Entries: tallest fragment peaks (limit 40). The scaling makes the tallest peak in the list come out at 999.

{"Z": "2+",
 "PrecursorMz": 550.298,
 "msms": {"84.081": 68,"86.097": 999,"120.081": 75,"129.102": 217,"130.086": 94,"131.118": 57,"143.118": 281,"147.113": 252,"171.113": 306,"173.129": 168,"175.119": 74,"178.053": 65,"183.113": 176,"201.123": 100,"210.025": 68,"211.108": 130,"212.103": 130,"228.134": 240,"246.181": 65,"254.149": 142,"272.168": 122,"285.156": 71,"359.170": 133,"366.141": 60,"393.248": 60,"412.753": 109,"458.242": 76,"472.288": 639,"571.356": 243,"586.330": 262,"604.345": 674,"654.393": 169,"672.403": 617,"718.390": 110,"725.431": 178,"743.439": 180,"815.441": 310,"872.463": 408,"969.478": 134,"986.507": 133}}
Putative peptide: INGPNPNFVK
Match probability: 0.99
Modifications: none
Matched intensity: 52%
Bonds covered: 8 of 9
Species: Saccharomyces cerevisiae
Observed mass: 1098.581 Da
Annotation: imm K-NH3 at 84.081; imm L/I at 86.097; imm F at 120.081; y1-H2O at 129.102; y1-NH3 at 130.086; y1 at 147.113; b2-NH3 at 211.108; int PN at 212.103; b2 at 228.134; y2 at 246.181; b3 at 285.156; int PNF at 359.170; y3 at 393.248; int PNFV at 458.242; y5 at 604.345; y6 at 718.390; y7 at 815.441; y8 at 872.463; y9-NH3 at 969.478; y9 at 986.507

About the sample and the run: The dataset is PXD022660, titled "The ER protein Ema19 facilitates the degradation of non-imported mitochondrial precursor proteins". The study covers Chlamydomonas reinhardtii and Saccharomyces cerevisiae. The sample: material: cell lysate; medium: full medium with 2% glucose; extract: GFP-Trap co-immunoprecipitation, on-bead tryptic digest. The sample was digested using trypsin. Instrument for these spectra: Q Exactive HF. Charge deconvolution was applied to those fragments whose charge was readable.